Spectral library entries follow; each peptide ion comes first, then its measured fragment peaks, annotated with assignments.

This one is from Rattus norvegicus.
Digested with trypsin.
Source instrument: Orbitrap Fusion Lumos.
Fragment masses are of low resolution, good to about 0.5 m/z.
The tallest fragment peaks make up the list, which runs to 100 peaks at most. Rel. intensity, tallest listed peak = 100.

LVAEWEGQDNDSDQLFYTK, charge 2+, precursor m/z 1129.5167
411.3 31 y3
412.3 6 y3+i
558.4 40 y4
559.4 9 y4+i
599.4 9 b5
629.5 6
671.5 21 y5
672.5 6 y5+i
728.5 27 b6
729.4 11 b6+i
782.5 7 y6-NH3
785.4 6 b7
799.6 20 y6
800.5 10 y6+i
851.2 9
868.5 6
869.7 6
895.6 9 b8-H2O
913.6 16 b8
914.7 19 y7
915.6 16
923.7 28 y15^2
924.5 15
979.3 7
986.0 6
988.4 13
1001.6 24 y8
1002.6 13 y8+i
1010.3 6
1014.8 10
1015.6 8
1023.8 39 y17^2
1024.6 8
1028.5 17 b9
1029.5 10 b9+i
1047.8 6
1055.2 6
1056.5 7
1057.6 6
1076.4 6
1082.1 7
1083.7 8
1085.0 6
1093.8 9
1097.6 7
1102.6 11
1103.6 6
1107.4 7
1109.8 8
1111.8 23
1112.7 18
1116.6 10 y9
1120.6 6 prec-H2O^2
1184.5 6
1213.5 6
1230.7 23 y10
1231.7 15 y10+i
1232.7 10
1240.7 8 b11-NH3
1257.7 14 b11
1258.7 8 b11+i
1261.9 6
1327.7 7
1328.7 6
1345.7 48 y11
1346.7 31 y11+i
1347.7 14
1365.2 8
1456.8 8 y12-NH3
1459.8 14 b13
1460.7 11 b13+i
1473.8 14 y12
1474.9 7 y12+i
1513.7 10
1514.8 9
1530.8 100 y13
1531.8 83 y13+i
1532.8 31
1570.9 7 b14-NH3
1587.7 14 b14
1588.8 9 b14+i
1642.9 9 y14-NH3
1659.9 44 y14
1660.8 30 y14+i
1661.9 15
1682.8 6 b15-H2O
1683.8 12 b15-NH3
1684.8 7 b15-NH3+i
1700.8 29 b15
1701.9 23 b15+i
1702.8 8
1830.0 10 b16-H2O
1830.9 17 b16-NH3
1831.9 15 b16-NH3+i
1845.9 18 y15
1847.0 15 y15+i
1847.9 39 b16
1848.9 29 b16+i
1850.0 12
1994.0 8 b17-NH3
P(correct): 99%

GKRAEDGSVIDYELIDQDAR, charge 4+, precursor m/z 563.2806
246.2 5 y2
253.1 9
302.7 3
326.3 3
350.4 3
359.4 13 y6^2
361.3 7 y3
368.2 3
401.5 9 b8^2
403.4 3
416.0 12 y7^2
428.4 2
432.7 5
450.8 2
472.3 3
474.5 14 b13^3
475.2 3
480.4 4
481.4 4
489.3 11 y4
490.4 4 y4+i
499.4 3
506.1 15
507.2 8
508.0 3
512.3 42 b14^3
519.4 3
520.5 4
528.0 3
533.8 3
540.6 4
541.7 4
542.8 3
543.8 4
545.7 17
546.4 11
547.7 3
548.7 3
549.6 14
550.3 57
551.7 12
552.4 14
554.5 53
555.4 7
586.3 4
587.3 3
588.4 8
604.4 57 y5
605.3 20 y5+i
606.4 5
616.8 3
617.5 3
618.8 4
621.5 3
627.4 4
631.1 7
632.2 3
637.0 8
638.2 3
646.5 12 b12^2
650.3 3
656.3 4
665.1 4
669.5 10
675.7 7
676.5 5
682.3 3
687.8 3
689.7 13
692.9 6
693.9 3
699.3 3
700.4 4
711.2 75 b13^2
712.0 14
712.6 6
717.5 24 y6
718.5 9 y6+i
719.4 3
720.5 3
721.5 4
730.7 3
744.6 3
758.5 8
759.5 4
767.7 100 b14^2
768.6 28
824.2 11 b15^2
825.2 4
830.5 5 y7
831.5 3 y7+i
842.7 4
864.5 4
866.4 3
873.5 15
874.5 8
875.4 3
881.7 3
952.6 4
979.4 4
P(correct): 99%

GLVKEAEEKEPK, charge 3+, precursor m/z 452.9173
143.2 9 a2
171.2 7 b2
175.2 8
203.2 6
225.2 6
226.2 16
228.2 6
244.3 64 y2
245.2 7
306.9 32
308.9 8
315.7 18
320.2 6
337.5 7
348.2 18
353.3 14
366.3 35
367.4 9
373.3 10 y3
385.2 11
396.6 18
400.2 6
403.0 10
410.5 10
416.1 26
417.5 7
420.2 16
421.2 13
423.1 6
424.7 43
427.4 6
430.8 17
432.4 11
434.2 12
435.1 16
436.1 10
438.4 11
439.5 8
440.3 13
441.6 34
442.5 12
443.5 13
444.3 16
445.1 32
446.1 71
447.0 8
447.7 78
465.4 7
472.4 12
480.4 6 y8^2
484.6 8
486.7 18
492.7 45 b9^2
495.5 100
501.4 8 y4
522.5 22
523.3 11
526.5 8
527.5 8
533.3 27
534.1 10
536.9 16
539.5 6
540.5 10
541.7 11
543.5 15
544.5 30 y9^2
545.7 6
546.9 22
548.5 47
549.4 7
550.9 19
556.6 16
557.4 89 b10^2
558.0 62
559.4 30
563.4 6
565.6 40
566.4 20
567.6 9
572.1 34
577.0 61
578.0 13
584.0 12
585.2 17
587.3 7
594.1 70 y10^2
595.0 9
598.4 9 b6
606.0 12 b11^2
610.3 9
615.0 15
627.7 6
629.6 11
630.5 9
660.4 6
671.6 7
727.5 21 b7
728.4 8 b7+i
856.5 7 b8
P(correct): 99%

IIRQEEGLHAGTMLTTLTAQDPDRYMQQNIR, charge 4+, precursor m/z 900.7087
397.2 11
455.3 11
525.1 13
526.3 15
539.0 19 b9^2
543.4 36
544.4 11
555.1 12
574.5 18 b10^2
603.0 10 b11^2
640.2 7
644.6 22
653.6 13 b12^2
660.8 22
661.5 26
706.3 9
707.5 9
710.1 12
718.7 11
719.4 7
766.3 8
767.6 8
769.5 11 b6
772.1 15
772.9 13
775.2 11
776.0 14
780.4 9
782.7 9
783.9 8
786.3 100
787.0 41
788.0 9
817.1 13
818.2 10
826.2 11 b15^2 or b7
828.8 7
842.2 11
844.3 10
851.8 8
859.5 15
867.8 11
868.8 33 y14^2
869.7 7
870.7 9
876.6 8 b16^2
877.4 7
878.6 8
881.5 9
882.5 16
883.7 17
884.6 9
886.4 8
888.1 14
889.2 7
890.2 8
892.1 32
911.4 7
924.8 13
925.6 12
939.6 20 b8
940.6 22
945.0 11
963.9 8
975.8 22
976.6 15
982.5 8
983.7 7
985.9 9
987.8 8 y26^3
1001.5 7
1026.2 47 y17^2
1027.3 27
1028.2 13
1058.8 8
1076.7 11 b9
1082.9 29 y18^2 or b20^2
1083.7 16
1122.3 9
1131.9 10
1140.9 16 b21^2
1141.7 16
1148.4 18 y19^2
1149.3 16
1158.4 7
1178.9 19
1179.9 16
1198.9 11 y20^2
1199.8 10
1203.5 16
1204.6 13
1218.8 9
1227.4 45 y21^2
1228.3 28
1229.4 10
1253.3 8
1263.0 33 y22^2
1263.9 30
1299.9 8
1300.8 8
P(correct): 99%